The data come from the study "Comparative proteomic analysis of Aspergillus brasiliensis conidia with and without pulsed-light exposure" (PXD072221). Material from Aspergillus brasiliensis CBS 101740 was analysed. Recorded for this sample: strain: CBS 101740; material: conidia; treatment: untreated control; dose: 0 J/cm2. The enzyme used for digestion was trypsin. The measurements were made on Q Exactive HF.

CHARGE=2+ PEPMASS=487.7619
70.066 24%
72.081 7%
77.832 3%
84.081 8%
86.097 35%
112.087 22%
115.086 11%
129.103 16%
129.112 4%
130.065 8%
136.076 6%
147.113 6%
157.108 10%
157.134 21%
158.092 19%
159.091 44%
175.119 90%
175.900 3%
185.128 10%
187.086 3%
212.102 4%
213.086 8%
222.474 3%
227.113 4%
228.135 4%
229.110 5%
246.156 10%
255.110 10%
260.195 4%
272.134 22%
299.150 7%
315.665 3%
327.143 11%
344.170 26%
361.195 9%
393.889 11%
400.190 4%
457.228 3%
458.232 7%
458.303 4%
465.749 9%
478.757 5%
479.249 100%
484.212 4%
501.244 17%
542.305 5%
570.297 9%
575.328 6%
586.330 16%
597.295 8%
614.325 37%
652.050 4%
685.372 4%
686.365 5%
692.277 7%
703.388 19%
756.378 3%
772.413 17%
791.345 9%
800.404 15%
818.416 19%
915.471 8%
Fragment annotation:
m/z 175.119: y1 +R
m/z 361.195: y2 +W
m/z 575.328: y4 +TI
m/z 703.388: y5 +Q
m/z 818.416: y6 +D
m/z 272.134: b2 +RD
m/z 400.190: b3 +Q
m/z 501.244: b4 +T
m/z 614.325: b5 +I
m/z 800.404: b6 +W
m/z 157.108: y1-H2O
m/z 158.092: y1-NH3
m/z 344.170: y2-NH3
m/z 685.372: y5-H2O
m/z 686.365: y5-NH3
m/z 255.110: b2-NH3
m/z 484.212: b4-NH3
m/z 597.295: b5-NH3
m/z 299.150: b5-NH3 2+
m/z 129.112: a1
m/z 586.330: a5
m/z 772.413: a6
m/z 478.757: prec-H2O 2+
m/z 479.249: prec-NH3 2+
m/z 86.097: Imm-L/I
m/z 112.087: Imm-R-NH3
m/z 159.091: Imm-W
Potential peptides:
1. RDQTIWR, probability 0.99
Modifications: none | Monoisotopic mass: 973.5094 Da | Backbone bonds with an ion: 6 of 6 | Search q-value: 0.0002 | Source protein: Uncharacterized protein (ASPBRDRAFT_119451, A0A1L9USW0) | Precursor neutral mass: 973.509 Da